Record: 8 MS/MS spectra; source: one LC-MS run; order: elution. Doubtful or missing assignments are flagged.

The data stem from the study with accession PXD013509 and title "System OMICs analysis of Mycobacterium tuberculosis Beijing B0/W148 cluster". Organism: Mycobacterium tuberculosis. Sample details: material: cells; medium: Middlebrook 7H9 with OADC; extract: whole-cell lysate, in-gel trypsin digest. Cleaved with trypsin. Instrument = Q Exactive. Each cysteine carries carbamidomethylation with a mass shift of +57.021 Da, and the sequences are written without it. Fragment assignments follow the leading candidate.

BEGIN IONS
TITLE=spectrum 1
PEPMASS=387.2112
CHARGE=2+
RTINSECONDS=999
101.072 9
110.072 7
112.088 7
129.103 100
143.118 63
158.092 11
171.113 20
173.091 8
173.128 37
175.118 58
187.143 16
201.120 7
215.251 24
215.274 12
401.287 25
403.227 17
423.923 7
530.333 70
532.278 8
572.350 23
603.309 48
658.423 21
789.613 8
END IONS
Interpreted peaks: R-NH3 immonium = 112.088; a2 = 143.118; y1-NH3 = 158.092; b2 = 171.113; y1 = 175.118; y3 = 403.227; y4 = 532.278; y5 = 603.309
Assignment: GLAEVER
Est. probability: 98%

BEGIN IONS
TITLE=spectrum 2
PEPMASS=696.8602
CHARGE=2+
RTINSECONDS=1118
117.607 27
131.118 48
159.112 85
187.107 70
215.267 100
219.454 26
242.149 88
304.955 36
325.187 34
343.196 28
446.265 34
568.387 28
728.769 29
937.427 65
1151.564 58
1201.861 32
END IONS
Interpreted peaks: b2 = 242.149; b3-H2O = 325.187; b3 = 343.196; y4 = 446.265; y9 = 937.427; y11 = 1151.564
Assignment: IQTISASMDGNKK
Est. probability: 90%

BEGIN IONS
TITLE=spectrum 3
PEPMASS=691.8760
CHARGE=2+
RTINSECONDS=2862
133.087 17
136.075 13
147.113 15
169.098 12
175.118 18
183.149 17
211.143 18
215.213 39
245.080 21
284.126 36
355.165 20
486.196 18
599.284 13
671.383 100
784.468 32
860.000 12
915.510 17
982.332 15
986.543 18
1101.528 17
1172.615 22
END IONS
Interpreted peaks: PA internal = 169.098; y1 = 175.118; a2 = 183.149; b2 = 211.143; b6 = 599.284; y7 = 671.383; y8 = 784.468; y9 = 915.510; y10 = 986.543; y12 = 1172.615
Assignment: LPADAMLPGATGLR
Est. probability: 90%

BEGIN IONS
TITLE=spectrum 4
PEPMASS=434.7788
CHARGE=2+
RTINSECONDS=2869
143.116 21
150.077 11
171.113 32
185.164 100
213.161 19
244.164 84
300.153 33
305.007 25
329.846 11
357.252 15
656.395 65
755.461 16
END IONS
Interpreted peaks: GI-CO internal = 143.116; GI internal = 171.113; a2 = 185.164; b2 = 213.161; y2 = 244.164; GIE internal = 300.153; y3 = 357.252; y6 = 656.395; y7 = 755.461
Assignment: LVGIELPK
Est. probability: 99%

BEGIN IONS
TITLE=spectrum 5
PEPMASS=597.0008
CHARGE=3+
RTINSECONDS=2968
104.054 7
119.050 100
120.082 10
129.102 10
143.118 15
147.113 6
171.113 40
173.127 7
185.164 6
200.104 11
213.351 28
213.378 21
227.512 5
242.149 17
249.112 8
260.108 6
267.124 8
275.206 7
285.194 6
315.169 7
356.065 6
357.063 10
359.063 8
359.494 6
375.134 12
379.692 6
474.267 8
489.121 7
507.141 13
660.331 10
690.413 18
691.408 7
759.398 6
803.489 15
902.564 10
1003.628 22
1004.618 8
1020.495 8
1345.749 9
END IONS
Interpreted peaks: M immonium = 104.054; y1-H2O = 129.102; a2 = 143.118; y1 = 147.113; b2 = 171.113; GAA internal = 200.104; b3 = 242.149; y2 = 275.206; MGAD internal = 375.134; y6 = 690.413; y7 = 803.489; y8 = 902.564; y9 = 1003.628; y13 = 1345.749
Assignment: LGAAMGADVTVLSQSLKK
Est. probability: 99%

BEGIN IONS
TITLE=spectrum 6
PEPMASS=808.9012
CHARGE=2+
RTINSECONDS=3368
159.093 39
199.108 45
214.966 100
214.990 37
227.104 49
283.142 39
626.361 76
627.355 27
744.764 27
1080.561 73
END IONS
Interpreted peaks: a2 = 283.142; y6 = 626.361; y10 = 1080.561
Assignment: YFPEPDLEPVAPSR
Est. probability: 60%
Alternatives: none of these (40%)

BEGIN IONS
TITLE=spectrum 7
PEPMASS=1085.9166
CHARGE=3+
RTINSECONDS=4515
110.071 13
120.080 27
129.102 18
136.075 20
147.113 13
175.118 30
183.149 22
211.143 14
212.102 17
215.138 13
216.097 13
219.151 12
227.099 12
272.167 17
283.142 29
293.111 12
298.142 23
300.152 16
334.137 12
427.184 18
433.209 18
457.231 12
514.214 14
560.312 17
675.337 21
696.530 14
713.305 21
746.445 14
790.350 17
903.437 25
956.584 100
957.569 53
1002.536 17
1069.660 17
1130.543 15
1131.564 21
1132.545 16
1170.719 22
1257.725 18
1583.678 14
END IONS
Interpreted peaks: F immonium = 120.080; y1-H2O = 129.102; y1 = 147.113; a2 = 219.151; PNA internal = 283.142; FGE internal = 334.137; b4 = 433.209; EDIV internal = 457.231; b6 = 675.337; y8 = 746.445; b7 = 790.350; b8 = 903.437; y10 = 956.584; y11 = 1069.660; b10 = 1131.564; y12 = 1170.719; y13 = 1257.725
Assignment: VFGEIEDIVEPNAILGSNTSTLPITGLATGVK
Est. probability: 90%

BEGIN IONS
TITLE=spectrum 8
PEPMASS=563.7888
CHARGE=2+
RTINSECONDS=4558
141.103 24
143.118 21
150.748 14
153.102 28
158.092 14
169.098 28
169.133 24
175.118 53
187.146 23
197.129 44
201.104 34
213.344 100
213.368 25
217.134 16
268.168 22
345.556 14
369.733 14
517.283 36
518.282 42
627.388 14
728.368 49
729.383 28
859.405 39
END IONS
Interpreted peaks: a2 = 143.118; b2-H2O = 153.102; y1-NH3 = 158.092; y1 = 175.118; b3 = 268.168; y6 = 728.368; y7 = 859.405
Assignment: GLPMSFTFAR
Est. probability: 90%